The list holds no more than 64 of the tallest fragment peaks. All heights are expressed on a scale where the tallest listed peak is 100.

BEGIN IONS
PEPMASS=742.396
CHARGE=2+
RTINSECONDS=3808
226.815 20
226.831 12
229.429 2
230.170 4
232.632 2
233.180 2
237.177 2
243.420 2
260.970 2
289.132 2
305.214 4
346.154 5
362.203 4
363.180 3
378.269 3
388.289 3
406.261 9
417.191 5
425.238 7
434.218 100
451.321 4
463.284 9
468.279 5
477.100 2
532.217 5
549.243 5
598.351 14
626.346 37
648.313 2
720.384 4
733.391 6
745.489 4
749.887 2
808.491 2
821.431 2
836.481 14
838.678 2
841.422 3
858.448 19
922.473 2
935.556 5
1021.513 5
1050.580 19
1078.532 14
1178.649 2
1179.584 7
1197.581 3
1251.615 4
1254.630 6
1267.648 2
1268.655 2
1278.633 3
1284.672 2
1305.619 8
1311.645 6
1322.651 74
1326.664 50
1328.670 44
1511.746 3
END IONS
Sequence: [+304.2071]-TGYPLVDAGMR - 99%
Chemical formula: C59[13C]7H107N15[15N]2O19S; Theoretical neutral mass: 1482.7825 Da; Matched intensity: 51%; Bonds covered: 8 of 10; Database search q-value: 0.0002; Species: Bdellovibrio bacteriovorus; Stretches of unproven order: P4-L5, M10-R11
Assignments: 434.22 y4, 626.35 b3, 858.45 y8, 1050.58 b7, 598.35 a3, 1078.53 y10, 836.48 b5, 463.28 b2, 406.26 b1, 425.24 int(PLVD), 733.39 precursor-H2O 2+, 417.19 y4-NH3, 935.56 b6, 549.24 y5, 1021.51 y9, 532.22 y5-NH3, 346.15 y3-NH3, 305.21 intact tag, 841.42 y8-NH3, 378.27 a1, 363.18 y3, 808.49 a5, 289.13 y2-NH3, 648.31 y6, 1178.65 b9

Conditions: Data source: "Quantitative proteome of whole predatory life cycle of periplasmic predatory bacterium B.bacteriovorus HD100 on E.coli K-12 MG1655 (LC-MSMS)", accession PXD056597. Sample organism: Bdellovibrio bacteriovorus HD100. Sample conditions: strain: HD100 and K-12 MG1655; material: cell pellet; genotype: wild type; medium: Ca/HEPES buffer. Digestion was done with trypsin. Acquisition was done on Orbitrap Fusion Lumos.